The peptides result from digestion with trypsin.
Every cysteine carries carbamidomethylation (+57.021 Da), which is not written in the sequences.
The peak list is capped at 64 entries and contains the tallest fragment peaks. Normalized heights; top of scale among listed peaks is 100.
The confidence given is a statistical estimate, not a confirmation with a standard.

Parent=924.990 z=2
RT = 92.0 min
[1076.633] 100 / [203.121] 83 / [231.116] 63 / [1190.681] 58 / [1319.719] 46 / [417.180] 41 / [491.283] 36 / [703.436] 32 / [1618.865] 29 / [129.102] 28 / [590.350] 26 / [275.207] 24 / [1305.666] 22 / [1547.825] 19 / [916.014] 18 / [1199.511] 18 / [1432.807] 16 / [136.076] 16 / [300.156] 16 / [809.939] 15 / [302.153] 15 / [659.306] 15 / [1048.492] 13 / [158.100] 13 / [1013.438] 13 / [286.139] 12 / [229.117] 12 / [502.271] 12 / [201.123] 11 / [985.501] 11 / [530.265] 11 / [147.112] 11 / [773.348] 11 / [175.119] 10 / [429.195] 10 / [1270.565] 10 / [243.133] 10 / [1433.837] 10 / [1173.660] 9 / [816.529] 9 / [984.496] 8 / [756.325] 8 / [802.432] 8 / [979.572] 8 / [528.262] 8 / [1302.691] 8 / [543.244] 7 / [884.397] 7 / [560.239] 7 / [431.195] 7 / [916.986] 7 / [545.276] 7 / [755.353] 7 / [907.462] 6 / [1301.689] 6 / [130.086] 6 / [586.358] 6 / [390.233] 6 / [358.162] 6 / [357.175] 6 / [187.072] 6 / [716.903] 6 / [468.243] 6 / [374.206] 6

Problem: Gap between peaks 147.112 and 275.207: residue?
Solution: Measured gap 128.095 versus residue mass 128.095: a match to lysine (K).

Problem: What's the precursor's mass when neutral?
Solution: Result 1847.965 Da; calc: (m/z − 1.00728) × 2.

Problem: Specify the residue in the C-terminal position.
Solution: K, lysine.

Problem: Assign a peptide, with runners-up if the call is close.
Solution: MVADLENPYILVTDKK
ID confidence: secure, 99%
Close rivals: none

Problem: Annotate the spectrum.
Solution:
  129.102 y(1)-18
  130.086 y(1)-17
  136.076 Y immonium
  147.112 y(1)
  187.072 AD internal
  201.123 VT internal
  203.121 a(2)
  229.117 DL internal
  231.116 b(2)
  243.133 LE internal
  275.207 y(2)
  286.139 VAD internal
  300.156 ADL internal
  302.153 b(3)
  357.175 LEN internal
  358.162 DLE internal
  374.206 PYI internal
  390.233 y(3)
  417.180 b(4)
  429.195 ADLE internal
  491.283 y(4)
  502.271 a(5)
  530.265 b(5)
  586.358 PYILV internal
  590.350 y(5)
  659.306 b(6)
  703.436 y(6)
  716.903 y(12)^2+
  756.325 b(7)-17
  773.348 b(7)
  809.939 y(14)^2+
  979.572 y(8)
  1076.633 y(9)
  1173.660 y(10)-17
  1190.681 y(10)
  1302.691 y(11)-17
  1319.719 y(11)
  1432.807 y(12)
  1547.825 y(13)
  1618.865 y(14)

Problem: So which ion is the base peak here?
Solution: m/z 1076.633, ion y(9), the last 9 residues (PYILVTDKK), charge 1+.

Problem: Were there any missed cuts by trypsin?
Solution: 1 altogether: after K15.

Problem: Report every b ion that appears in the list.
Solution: b2, b3, b4, b5, b6 and b7.

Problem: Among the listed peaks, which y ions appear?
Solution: y1, y2, y3, y4, y5, y6, y8, y9, y10, y11, y12, y13 and y14.